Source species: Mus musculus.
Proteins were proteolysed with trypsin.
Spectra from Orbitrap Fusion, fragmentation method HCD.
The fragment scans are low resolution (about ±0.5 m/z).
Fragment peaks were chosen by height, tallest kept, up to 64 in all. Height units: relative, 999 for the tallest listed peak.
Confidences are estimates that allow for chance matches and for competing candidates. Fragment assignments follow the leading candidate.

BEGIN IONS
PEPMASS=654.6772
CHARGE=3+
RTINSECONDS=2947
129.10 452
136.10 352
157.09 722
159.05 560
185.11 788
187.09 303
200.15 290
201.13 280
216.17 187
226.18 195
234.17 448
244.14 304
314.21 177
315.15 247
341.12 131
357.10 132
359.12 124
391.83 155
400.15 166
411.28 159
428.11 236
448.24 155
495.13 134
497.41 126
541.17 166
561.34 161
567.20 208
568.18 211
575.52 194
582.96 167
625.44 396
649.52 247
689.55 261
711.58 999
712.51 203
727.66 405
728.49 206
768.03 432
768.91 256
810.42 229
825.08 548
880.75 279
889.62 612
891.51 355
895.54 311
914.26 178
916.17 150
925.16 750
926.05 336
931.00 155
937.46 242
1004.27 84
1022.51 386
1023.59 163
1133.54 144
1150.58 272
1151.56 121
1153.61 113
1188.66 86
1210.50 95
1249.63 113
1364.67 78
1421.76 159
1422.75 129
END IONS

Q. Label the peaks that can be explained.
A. 234.17: y2 +SK | 448.24: y4 +TI | 561.34: y5 +I | 689.55: y6 +K | 891.51: y8 +SD | 1022.51: y9 +M | 1150.58: y10 +Q | 1249.63: y11 +V | 625.44: y11 2+ | 1364.67: y12 +D | 1421.76: y13 +G | 711.58: y13 2+ | 768.03: y14 2+ +L | 825.08: y15 2+ +N | 889.62: y16 2+ +E | 925.16: y17 2+ +A | 185.11: b2 +IA | 314.21: b3 +E | 428.11: b4 +N | 541.17: b5 +L | 129.10: y1-H2O | 216.17: y2-H2O | 1133.54: y10-NH3 | 916.17: y17-H2O 2+ | 157.09: a2 | 1023.59: y9 13C | 1151.56: y10 13C | 1422.75: y13 13C

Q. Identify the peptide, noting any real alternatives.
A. IAENLGDVQMSDKITISK
Certainty: 99%
Not ruled out: none close

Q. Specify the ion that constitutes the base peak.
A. Assignment for m/z 711.58: y13 2+, i.e. the last 13 residues (GDVQMSDKITISK), charge 2+.

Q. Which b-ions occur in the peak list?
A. b2, b3, b4 and b5.